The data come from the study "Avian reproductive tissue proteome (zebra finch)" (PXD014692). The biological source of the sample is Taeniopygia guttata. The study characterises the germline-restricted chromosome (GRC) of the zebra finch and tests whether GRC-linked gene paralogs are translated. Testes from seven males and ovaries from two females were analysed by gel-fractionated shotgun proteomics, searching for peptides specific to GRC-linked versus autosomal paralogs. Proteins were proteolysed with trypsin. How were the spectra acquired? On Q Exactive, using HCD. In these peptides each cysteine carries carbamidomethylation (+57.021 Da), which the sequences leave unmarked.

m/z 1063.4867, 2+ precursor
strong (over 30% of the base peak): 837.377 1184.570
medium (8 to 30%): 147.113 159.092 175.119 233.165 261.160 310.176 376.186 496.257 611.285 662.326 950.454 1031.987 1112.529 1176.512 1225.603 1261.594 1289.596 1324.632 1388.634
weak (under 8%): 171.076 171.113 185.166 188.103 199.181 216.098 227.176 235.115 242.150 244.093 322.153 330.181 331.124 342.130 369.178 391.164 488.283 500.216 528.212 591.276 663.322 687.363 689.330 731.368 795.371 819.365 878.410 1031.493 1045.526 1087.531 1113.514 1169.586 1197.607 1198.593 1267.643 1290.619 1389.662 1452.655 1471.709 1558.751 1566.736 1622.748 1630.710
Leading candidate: LFDQSFGM(ox)PHIPEDWYK 99%
PTMs: oxidation on M8
Calculated monoisotopic mass: 2124.9615 Da
Precursor error: -1.3 ppm
Bonds covered: 14 of 16
Precursor neutral mass: 2124.959 Da
Stretches of unproven order: L1-F2, P12-E13
Ions assigned:
y1 147.113
imm W 159.092
int QS-CO 188.103
int QS 216.098
a2 233.165
int DQ 244.093
b2 261.160
y2 310.176
int DQS 331.124
int PED 342.130
b3 376.186
int FDQ 391.164
y3 496.257
int PEDW 528.212
b5 591.276
y4 611.285
int PHIPED 689.330
b7 795.371
y6-H2O 819.365
y6 837.377
b8-CH4SO 878.410
y7 950.454
prec-CH4SO²⁺ 1031.493
prec-CH4SO²⁺ M+1 1031.987
y8 1087.531
b10 1176.512
y9 1184.570
b11-CH4SO 1225.603
b11 1289.596
y11-CH4SO 1324.632
y11 1388.634
y12-CH4SO 1471.709
y13 1622.748
b14 1630.710